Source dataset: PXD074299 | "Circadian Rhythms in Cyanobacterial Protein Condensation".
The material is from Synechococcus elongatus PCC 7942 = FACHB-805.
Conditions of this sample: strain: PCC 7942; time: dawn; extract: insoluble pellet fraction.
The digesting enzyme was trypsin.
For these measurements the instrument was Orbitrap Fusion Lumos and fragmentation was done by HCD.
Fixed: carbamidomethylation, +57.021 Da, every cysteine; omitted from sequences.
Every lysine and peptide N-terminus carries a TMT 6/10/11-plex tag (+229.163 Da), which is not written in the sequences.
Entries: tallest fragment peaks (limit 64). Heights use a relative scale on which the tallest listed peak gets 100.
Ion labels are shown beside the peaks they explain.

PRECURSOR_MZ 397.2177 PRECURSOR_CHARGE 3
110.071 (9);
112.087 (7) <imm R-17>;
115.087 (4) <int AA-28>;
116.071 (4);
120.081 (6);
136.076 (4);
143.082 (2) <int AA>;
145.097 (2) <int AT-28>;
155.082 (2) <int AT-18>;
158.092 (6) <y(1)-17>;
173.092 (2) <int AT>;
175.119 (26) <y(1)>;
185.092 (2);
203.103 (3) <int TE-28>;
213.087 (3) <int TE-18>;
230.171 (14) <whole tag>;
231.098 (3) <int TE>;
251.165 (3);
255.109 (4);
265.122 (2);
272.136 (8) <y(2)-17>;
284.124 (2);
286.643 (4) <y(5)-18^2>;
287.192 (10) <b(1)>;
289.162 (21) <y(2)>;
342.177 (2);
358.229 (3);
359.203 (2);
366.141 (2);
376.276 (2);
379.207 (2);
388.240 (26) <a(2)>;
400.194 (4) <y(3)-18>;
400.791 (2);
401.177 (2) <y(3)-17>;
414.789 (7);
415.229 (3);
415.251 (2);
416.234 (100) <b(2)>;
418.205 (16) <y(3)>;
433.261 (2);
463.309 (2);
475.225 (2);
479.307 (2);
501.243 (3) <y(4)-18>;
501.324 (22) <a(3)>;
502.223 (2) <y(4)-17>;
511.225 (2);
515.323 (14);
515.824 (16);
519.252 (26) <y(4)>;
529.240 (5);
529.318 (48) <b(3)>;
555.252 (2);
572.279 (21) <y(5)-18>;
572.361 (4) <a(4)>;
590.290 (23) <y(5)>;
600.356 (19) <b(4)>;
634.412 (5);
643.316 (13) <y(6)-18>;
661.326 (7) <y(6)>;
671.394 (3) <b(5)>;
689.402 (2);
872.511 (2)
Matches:
  GEIAATENR (0.99)
Mods: only the fixed ones | Share of listed intensity explained: 79% | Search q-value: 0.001 | Observed mass: 1188.631 Da | Stretches of unproven order: none